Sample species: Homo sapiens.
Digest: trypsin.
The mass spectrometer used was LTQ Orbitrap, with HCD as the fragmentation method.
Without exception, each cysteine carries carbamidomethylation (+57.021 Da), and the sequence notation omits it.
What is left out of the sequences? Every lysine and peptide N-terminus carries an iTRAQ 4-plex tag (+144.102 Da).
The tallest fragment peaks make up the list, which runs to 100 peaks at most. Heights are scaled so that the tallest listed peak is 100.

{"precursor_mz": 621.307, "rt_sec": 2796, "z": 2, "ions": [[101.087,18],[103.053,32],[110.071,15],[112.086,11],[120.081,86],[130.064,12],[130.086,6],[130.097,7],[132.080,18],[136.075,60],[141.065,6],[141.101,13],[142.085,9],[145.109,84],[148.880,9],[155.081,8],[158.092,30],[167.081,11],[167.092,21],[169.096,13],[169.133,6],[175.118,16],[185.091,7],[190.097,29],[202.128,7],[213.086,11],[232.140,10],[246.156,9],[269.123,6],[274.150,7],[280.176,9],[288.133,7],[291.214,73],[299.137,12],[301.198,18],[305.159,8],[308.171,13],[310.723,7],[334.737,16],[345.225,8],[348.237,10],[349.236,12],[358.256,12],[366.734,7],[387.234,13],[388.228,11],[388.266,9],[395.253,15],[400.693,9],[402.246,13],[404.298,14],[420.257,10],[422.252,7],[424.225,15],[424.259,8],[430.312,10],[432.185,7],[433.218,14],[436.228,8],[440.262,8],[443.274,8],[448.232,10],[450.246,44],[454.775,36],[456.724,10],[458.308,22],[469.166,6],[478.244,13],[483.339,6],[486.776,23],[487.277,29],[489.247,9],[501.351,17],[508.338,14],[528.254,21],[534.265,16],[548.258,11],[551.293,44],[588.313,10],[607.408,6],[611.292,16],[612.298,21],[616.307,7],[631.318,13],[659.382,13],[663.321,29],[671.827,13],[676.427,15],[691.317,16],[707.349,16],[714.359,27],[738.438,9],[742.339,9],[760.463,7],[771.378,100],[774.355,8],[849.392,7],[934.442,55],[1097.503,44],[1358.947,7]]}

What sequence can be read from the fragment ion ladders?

The 2+ precursor at m/z 621.307 corresponds to a neutral mass of 1240.599 Da.

The y-ion series, read from the C-terminus, with a start of 19.018 (water plus a proton):
y1 175.118: +156.100 = R
y? 450.246: +275.128 = a gap that fits F + Q (order open)
y? 551.293: +101.047 = T
y? 714.359: +163.066 = Y
y? 771.378: +57.019 = G
y? 934.442: +163.064 = Y
MH+ exceeds the last y ion by 307.16, corresponding to Y with the terminal +144.10

The b series goes from the N-terminus, and its starting value is a proton (1.007):
b1 308.171: +307.164 = Y with the terminal +144.10
b3 528.254: +220.083 = a gap that fits G + Y (order open)
b4 691.317: +163.063 = Y
b6 849.392: +158.075 = a gap that fits A + S, or G + T (order open)
Mass difference, last b ion to MH+ minus H2O: 374.20 = a gap that this step does not resolve

The complement of y 450.246 lies 57.02 from b 849.392: G
The complement of y 175.118 lies 218.10 from b 849.392: a gap that fits A + F (order open)

Result: YYGYTG<218.10>R, incomplete where a mass is shown.

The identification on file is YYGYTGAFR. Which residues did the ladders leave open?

AF accounts for the 218.10 gap (calc. 218.106).
Calculated mass 1240.600 Da; observed 1240.599 Da.

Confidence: 99%
Peak identities: 771.378 y7; 120.081 imm(F); 145.109 cleaved tag; 136.075 imm(Y); 934.442 y8; 551.293 y5; 450.246 y4; 158.092 y1-NH3; 663.321 a4; 714.359 y6; 528.254 b3; 612.298 parent-H2O++; 691.317 b4; 534.265 y5-NH3; 175.118 y1; 433.218 y4-NH3; 308.171 b1; 112.086 imm(R-NH3); 280.176 a1; 774.355 b5-H2O; 305.159 y2-NH3; 849.392 b6